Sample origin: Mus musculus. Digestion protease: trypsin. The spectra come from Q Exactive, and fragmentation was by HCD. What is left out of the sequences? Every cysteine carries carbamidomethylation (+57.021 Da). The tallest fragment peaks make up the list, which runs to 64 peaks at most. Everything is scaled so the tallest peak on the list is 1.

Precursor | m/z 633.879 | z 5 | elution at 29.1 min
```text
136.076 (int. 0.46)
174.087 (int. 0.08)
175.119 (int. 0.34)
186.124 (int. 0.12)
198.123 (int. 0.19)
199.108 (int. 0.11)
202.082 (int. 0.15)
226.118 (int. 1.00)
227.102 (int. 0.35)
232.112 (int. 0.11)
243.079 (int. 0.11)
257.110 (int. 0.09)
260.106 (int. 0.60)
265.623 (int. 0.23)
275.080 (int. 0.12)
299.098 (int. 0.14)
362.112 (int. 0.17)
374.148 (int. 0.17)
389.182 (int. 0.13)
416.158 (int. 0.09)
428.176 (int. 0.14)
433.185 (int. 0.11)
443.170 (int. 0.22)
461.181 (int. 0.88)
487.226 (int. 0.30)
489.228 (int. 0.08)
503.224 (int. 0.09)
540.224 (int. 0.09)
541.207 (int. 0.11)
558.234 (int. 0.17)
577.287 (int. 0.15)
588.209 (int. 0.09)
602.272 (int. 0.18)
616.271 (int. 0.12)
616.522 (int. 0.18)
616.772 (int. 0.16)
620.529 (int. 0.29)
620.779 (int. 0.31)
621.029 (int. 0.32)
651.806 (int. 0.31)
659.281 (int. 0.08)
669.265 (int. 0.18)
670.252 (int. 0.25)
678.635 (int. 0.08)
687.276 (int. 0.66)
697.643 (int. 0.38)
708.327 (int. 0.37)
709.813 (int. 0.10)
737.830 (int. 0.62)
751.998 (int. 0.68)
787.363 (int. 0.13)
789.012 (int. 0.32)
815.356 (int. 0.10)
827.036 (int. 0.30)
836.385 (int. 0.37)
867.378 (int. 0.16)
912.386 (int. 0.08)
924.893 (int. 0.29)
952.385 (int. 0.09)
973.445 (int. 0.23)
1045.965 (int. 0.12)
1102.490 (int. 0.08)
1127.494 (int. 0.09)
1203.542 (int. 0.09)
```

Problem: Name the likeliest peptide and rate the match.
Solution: VCNSPEPQYGGKDCVGDVTEHQMCNKR 0.99

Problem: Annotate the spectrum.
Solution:
Y immonium: 136.076
int NS-CO: 174.087
y1: 175.119
int GK: 186.124
int PQ-CO: 198.123
int PE-CO: 199.108
int NS: 202.082
int PQ: 226.118
int PE: 227.102
a2: 232.112
b2: 260.106
int CN: 275.080
int CNS: 362.112
b3: 374.148
int PQY: 389.182
int NSPE: 428.176
a4: 433.185
b4-H2O: 443.170
b4: 461.181
y7 2+: 487.226
int PQYGG: 503.224
b5-H2O: 540.224
b5-NH3: 541.207
b5: 558.234
y4: 577.287
y9 2+: 602.272
y10 2+: 651.806
a6: 659.281
b6-H2O: 669.265
b6-NH3: 670.252
y17 3+: 678.635
b6: 687.276
y18 3+: 697.643
y5: 708.327
y12 2+: 737.830
y19 3+: 751.998
y13 2+: 787.363
y21 3+: 827.036
y6: 836.385
y14 2+: 867.378
b8: 912.386
y15 2+: 924.893
y7: 973.445
y18 2+: 1045.965
y8: 1102.490
y19 2+: 1127.494
y9: 1203.542

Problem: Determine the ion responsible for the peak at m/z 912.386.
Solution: m/z: 912.386 | Ion: b8 | Description: the first 8 residues (VCNSPEPQ), charge 1+